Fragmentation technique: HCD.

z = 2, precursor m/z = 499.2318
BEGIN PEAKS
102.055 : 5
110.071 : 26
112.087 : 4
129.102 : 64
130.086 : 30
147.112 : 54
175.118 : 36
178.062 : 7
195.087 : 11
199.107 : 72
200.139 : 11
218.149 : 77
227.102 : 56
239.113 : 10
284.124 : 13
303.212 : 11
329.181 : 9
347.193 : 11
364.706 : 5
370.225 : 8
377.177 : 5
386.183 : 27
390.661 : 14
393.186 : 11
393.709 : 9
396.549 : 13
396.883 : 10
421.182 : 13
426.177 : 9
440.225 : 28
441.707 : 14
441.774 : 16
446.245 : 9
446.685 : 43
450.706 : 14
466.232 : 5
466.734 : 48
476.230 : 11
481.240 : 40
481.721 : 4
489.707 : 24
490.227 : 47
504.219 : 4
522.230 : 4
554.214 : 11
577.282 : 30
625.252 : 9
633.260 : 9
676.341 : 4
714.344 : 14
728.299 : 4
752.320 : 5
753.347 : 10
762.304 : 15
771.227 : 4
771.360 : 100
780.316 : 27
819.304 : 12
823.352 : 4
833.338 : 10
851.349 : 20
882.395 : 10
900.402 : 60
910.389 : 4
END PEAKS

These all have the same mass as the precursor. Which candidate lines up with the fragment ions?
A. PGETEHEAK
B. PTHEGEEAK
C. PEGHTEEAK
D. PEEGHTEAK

C fits best. Matched b and y fragment ions: 11 for A, 12 for B, 18 for C and 12 for D.

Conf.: firm
Fragment matches: E immonium 102.055 | H immonium 110.071 | y1-H2O 129.102 | y1-NH3 130.086 | y1 147.112 | internal GH 195.087 | a2 199.107 | y2-H2O 200.139 | y2 218.149 | b2 227.102 | internal HT 239.113 | b3 284.124 | y3-H2O 329.181 | y3 347.193 | y7-H2O++ 377.177 | y7++ 386.183 | b7++ 390.661 | a4 393.186 | b4 421.182 | b8++ 426.177 | y8++ 450.706 | y4 476.230 | precursor-H2O++ 490.227 | b5-H2O 504.219 | b5 522.230 | y5 577.282 | b6-H2O 633.260 | y6 714.344 | a7 752.320 | y7-H2O 753.347 | b7-H2O 762.304 | y7 771.360 | b7 780.316 | a8 823.352 | b8-H2O 833.338 | b8 851.349 | y8-H2O 882.395 | y8 900.402